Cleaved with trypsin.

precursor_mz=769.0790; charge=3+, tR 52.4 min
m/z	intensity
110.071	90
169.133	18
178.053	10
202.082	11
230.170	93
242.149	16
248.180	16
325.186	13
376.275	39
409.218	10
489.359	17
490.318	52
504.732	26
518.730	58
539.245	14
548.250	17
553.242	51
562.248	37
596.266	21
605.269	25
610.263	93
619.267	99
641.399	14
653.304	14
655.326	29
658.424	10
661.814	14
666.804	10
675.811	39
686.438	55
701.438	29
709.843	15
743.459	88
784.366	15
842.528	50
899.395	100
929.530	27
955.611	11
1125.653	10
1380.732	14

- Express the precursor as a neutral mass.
  A neutral mass of 2304.215 Da follows from (m/z − 1.00728) × 3.

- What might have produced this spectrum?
  [TMT6plex]-YFDEDHSNLIVGPVNK[TMT6plex] (prob. 0.99)

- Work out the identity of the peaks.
  899.395 [b5] | 619.267 [b8²⁺] | 610.263 [b8-H2O²⁺] | 230.170 [tag ion] | 110.071 [imm H] | 743.459 [y5] | 518.730 [b6²⁺] | 686.438 [y4] | 490.318 [y2] | 553.242 [b7-H2O²⁺] | 842.528 [y6] | 675.811 [b9²⁺] | 376.275 [y1] | 562.248 [b7²⁺] | 655.326 [b3] | 784.366 [b4] | 202.082 [int. SN] | 955.611 [y7] | 666.804 [b9-H2O²⁺]

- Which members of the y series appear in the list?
  y1, y2, y4, y5, y6 and y7.

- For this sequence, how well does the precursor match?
  The calculated m/z comes out at 769.0791, for an error of -0.2 ppm.

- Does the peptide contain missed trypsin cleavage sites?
  Zero.